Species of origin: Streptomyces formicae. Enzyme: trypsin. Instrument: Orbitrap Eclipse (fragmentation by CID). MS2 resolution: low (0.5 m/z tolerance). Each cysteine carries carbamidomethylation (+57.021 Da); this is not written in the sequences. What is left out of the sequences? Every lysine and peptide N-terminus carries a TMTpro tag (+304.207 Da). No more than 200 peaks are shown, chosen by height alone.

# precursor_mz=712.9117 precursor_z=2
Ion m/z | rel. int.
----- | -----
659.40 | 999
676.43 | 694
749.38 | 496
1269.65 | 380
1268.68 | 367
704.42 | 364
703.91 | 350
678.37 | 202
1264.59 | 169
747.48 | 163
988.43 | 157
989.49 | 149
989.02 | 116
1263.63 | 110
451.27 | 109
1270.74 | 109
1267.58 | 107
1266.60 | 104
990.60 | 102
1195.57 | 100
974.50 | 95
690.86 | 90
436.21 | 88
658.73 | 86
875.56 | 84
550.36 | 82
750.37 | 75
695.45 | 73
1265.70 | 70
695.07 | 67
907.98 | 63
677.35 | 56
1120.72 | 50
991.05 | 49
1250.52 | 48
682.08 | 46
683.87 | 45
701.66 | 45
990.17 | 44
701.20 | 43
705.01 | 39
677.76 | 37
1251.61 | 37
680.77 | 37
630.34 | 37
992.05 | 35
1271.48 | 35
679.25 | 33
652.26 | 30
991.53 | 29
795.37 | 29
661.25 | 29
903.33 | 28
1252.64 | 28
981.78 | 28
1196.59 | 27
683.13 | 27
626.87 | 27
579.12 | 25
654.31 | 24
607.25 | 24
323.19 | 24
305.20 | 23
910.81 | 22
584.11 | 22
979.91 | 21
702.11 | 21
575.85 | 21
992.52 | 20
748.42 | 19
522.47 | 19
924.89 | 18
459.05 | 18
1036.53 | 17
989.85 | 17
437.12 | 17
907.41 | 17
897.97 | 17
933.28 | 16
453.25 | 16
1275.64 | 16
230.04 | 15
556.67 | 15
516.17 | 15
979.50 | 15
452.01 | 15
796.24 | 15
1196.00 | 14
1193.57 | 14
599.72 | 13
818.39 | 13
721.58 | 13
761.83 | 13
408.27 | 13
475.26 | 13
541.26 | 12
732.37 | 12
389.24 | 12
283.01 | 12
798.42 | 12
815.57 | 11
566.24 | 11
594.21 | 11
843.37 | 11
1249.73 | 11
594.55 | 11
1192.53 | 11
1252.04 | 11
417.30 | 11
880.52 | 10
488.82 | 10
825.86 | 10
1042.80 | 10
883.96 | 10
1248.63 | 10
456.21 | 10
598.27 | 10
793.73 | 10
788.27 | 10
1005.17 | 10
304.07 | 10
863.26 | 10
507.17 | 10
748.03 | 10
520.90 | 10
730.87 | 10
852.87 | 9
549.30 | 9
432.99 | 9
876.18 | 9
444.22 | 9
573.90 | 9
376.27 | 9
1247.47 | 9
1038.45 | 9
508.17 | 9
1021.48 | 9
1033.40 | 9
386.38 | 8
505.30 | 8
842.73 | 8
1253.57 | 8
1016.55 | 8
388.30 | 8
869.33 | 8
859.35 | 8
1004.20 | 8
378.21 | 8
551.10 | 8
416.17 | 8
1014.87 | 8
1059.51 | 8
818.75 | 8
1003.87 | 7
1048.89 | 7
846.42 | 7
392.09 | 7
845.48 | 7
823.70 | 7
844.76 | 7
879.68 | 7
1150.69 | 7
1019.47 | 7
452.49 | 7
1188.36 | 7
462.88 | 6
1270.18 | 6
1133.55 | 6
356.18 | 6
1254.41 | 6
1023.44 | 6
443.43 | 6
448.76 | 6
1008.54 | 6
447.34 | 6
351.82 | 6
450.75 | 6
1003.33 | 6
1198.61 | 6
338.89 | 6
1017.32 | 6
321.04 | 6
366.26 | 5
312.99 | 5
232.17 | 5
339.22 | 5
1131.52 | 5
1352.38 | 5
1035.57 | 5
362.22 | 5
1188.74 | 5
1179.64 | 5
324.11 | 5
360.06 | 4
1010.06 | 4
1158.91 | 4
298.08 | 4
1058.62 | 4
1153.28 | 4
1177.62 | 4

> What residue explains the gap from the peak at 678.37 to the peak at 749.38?
Difference 71.01, in line with alanine (A) (residue mass 71.04).

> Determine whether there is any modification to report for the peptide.
No modifications to list.

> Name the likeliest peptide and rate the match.
MNGAAPGAK
How sure: 99%

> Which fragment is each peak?
451.27 [y1], 676.43 [y4], 747.48 [y5], 875.56 [y7], 436.21 [b1], 550.36 [b2], 607.25 [b3], 678.37 [b4], 749.38 [b5], 903.33 [b7], 974.50 [b8], 659.40 [y4-17], 661.25 [b4-17], 703.91 [prec-18^2], 437.12 [b1 iso1], 677.35 [y4 iso1], 679.25 [b4 iso1], 750.37 [b5 iso1]

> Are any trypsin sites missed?
None were missed.

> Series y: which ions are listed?
y1, y4, y5 and y7.

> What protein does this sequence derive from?
S8 family serine peptidase (J4032_30315, A0ABY3WXF9), residues 409 to 417 (shared; other genes: 1).

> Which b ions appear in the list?
b1, b2, b3, b4, b5, b7 and b8.